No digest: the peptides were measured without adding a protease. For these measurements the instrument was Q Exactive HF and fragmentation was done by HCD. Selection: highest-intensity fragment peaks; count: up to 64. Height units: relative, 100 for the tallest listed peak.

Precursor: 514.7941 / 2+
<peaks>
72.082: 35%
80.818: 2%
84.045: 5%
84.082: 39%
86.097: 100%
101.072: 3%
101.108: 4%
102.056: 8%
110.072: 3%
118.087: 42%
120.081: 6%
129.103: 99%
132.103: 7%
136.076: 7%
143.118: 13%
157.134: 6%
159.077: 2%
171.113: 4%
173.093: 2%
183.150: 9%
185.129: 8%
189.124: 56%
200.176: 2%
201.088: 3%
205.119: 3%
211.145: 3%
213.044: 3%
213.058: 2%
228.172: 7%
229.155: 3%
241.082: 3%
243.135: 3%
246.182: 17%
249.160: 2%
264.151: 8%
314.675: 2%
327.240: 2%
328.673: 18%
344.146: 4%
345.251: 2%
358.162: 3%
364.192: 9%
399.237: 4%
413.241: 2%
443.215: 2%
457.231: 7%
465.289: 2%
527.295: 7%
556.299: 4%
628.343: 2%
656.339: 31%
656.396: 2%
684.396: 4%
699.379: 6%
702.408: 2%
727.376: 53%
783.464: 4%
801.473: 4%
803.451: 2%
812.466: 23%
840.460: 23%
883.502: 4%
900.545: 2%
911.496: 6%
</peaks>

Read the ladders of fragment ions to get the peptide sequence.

Precursor neutral mass is 1027.574 Da (m/z 514.7941, charge state 2+).

With a proton (1.007) as the starting point, the b ladder from the N-terminus reads:
b ion 399.237: +398.230 = an unresolved gap
b ion 527.295: +128.058 = Q
b ion 656.339: +129.044 = E
b ion 727.376: +71.037 = A
b ion 840.460: +113.084 = L/I
b ion 911.496: +71.036 = A
The gap from the last b ion to the whole peptide (MH+, less water) is 99.07, which corresponds to V

Combined: [398.230]QEALAV. These steps give only the mass of each gap. Read L as L or I.

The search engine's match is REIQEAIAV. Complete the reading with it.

REI accounts for the 398.230 gap (calc. 398.228).
Calculated mass 1027.566 Da; observed 1027.574 Da.

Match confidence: near certain, 99%
Identified fragments: [(72.082, "imm(V)"), (84.045, "imm(E-H2O)"), (86.097, "imm(L/I)"), (101.072, "imm(Q)"), (102.056, "imm(E)"), (118.087, "y1"), (157.134, "AI-CO internal"), (171.113, "y2-H2O"), (173.093, "EA-CO internal"), (185.129, "AI internal"), (189.124, "y2"), (201.088, "EA internal"), (243.135, "EI internal"), (264.151, "b4²⁺"), (328.673, "b5²⁺"), (364.192, "b6²⁺"), (399.237, "b3"), (527.295, "b4"), (628.343, "a5"), (656.339, "b5"), (699.379, "a6"), (727.376, "b6"), (812.466, "a7"), (840.460, "b7"), (883.502, "a8"), (911.496, "b8")]